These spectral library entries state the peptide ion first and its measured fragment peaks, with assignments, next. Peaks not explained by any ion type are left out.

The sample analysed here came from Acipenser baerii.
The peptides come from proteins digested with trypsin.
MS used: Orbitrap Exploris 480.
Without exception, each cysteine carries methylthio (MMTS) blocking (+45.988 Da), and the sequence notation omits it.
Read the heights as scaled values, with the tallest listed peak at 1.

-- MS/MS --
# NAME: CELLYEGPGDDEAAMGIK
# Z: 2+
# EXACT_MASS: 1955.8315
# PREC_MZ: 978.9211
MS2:
136.075 | 0.110 (imm(Y))
249.160 | 0.080 (internal-LY-CO)
251.052 | 0.104 (a2+)
277.155 | 0.058 (internal-LY)
279.048 | 0.870 (b2+)
293.113 | 0.085 (internal-YE)
317.218 | 0.097 (y3+)
392.131 | 0.737 (b3+)
448.259 | 0.122 (y4+)
505.215 | 0.155 (b4+)
519.294 | 0.122 (y5+)
590.330 | 0.102 (y6+)
719.373 | 0.136 (y7+)
834.405 | 0.147 (y8+)
1006.450 | 0.081 (y10+)
1103.503 | 0.539 (y11+)
1160.524 | 1.000 (y12+)
1271.558 | 0.194 (y13-H2O+)
1289.569 | 0.445 (y13+)
1452.630 | 0.449 (y14+)
1565.727 | 0.057 (y15+)
ID confidence: firm

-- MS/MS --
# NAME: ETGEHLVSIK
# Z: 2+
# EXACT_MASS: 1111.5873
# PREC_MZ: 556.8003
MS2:
147.113 | 1.000 (y1+)
203.103 | 0.283 (a2+)
347.229 | 0.254 (y3+)
446.296 | 0.330 (y4+)
547.798 | 0.793 (p-H2O++)
649.297 | 0.377 (b6-H2O+)
667.310 | 0.297 (b6+)
696.441 | 0.355 (y6+)
835.392 | 0.459 (b8-H2O+)
853.410 | 0.284 (b8+)
882.506 | 0.463 (y8+)
983.554 | 0.511 (y9+)
ID confidence: firm